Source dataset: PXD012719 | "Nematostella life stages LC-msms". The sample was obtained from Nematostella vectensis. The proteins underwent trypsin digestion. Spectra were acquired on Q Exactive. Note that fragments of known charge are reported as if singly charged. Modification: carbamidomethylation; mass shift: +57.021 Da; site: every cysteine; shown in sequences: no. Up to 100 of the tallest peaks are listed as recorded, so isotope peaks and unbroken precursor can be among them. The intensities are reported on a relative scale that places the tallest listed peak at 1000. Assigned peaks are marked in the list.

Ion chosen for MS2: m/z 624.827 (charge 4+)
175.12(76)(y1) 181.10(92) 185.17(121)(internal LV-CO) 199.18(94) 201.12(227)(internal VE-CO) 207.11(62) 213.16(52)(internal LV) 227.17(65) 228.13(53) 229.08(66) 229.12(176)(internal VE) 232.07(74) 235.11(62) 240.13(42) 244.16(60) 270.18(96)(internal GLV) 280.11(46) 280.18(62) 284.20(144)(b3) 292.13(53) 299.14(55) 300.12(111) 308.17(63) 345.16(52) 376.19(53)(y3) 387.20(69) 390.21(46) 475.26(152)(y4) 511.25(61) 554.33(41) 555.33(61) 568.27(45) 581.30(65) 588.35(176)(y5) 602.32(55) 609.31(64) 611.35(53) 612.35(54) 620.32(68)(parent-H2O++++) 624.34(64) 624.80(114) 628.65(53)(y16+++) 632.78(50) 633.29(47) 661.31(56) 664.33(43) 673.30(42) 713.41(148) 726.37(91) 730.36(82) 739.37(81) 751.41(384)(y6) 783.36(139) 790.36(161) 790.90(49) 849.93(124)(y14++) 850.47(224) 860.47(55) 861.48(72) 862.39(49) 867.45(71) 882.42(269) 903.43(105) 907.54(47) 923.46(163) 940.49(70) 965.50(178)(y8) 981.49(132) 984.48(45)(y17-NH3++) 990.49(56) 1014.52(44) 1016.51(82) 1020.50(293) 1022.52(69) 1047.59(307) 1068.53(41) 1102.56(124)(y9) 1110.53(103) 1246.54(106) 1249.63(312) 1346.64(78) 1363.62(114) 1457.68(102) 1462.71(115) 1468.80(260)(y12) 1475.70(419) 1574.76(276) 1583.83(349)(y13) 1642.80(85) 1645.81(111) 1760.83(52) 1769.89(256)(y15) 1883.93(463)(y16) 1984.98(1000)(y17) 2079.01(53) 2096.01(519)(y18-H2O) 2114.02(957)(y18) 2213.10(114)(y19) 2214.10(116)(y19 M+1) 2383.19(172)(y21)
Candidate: IGLVETNADDRPLHDVYIVNSR
Probability correct: 99%
Elemental formula: C108H174N32O36 | Neutral mass: 2495.279 Da | Residues whose order the peaks leave open: G2-L3, R11-L13, D15-V16, N20-S21